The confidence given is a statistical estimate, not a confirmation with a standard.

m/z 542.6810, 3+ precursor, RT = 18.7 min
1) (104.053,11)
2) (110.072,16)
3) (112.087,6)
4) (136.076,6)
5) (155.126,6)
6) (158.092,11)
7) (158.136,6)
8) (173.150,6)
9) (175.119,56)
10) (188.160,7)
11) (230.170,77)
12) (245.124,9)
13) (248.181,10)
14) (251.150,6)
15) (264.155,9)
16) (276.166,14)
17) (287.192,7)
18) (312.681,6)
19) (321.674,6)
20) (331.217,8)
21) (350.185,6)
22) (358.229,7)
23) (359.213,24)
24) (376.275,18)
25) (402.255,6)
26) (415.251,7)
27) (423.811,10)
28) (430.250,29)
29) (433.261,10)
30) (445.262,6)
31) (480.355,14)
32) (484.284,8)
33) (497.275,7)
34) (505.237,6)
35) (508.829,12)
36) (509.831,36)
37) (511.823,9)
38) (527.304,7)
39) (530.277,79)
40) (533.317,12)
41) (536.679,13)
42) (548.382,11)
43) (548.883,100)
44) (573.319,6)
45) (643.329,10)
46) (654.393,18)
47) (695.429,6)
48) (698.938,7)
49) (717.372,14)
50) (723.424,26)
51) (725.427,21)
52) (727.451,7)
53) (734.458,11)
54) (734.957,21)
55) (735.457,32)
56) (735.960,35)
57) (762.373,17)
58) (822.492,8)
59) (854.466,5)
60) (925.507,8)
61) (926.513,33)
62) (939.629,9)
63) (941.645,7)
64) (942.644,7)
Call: (tmt)-GQN(deam)HLIK(tmt)K(tmt), 99%
Chemical formula: C65[13C]12H131N16[15N]3O18
Error: -1.3 ppm
Matched intensity: 33%
Bonds covered: 6 of 7
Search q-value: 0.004
Neutral mass: 1625.021 Da
Peak assignments: 548.88 = y5^2, 530.28 = b3, 230.17 = tag ion, 376.28 = y1, 110.07 = H immonium, 480.36 = y4^2, 536.68 = prec-H2O^3, 423.81 = y3^2, 415.25 = b2, 287.19 = b1

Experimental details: Sample from Eriocheir sinensis. The sample: material: androgenic gland. Digestion enzyme: trypsin. Precursors were fragmented using HCD; instrument: Q Exactive HF.